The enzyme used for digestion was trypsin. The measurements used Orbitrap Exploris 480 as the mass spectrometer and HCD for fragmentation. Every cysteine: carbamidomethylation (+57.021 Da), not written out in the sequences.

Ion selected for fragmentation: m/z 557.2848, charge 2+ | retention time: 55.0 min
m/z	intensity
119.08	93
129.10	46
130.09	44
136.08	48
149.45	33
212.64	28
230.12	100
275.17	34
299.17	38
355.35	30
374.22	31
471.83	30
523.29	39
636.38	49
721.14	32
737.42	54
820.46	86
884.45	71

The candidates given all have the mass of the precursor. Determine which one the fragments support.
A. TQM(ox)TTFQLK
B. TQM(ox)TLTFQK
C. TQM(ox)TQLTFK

Answer B: TQM(ox)TLTFQK. Matching b and y ions: 4 for A, 6 for B and 4 for C.

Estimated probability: 99%
Fragment matches: {"y1-H2O": 129.10, "y1-NH3": 130.09, "b2": 230.12, "y2": 275.17, "y4": 523.29, "y5": 636.38, "y6": 737.42, "y7-CH4SO": 820.46, "y7": 884.45}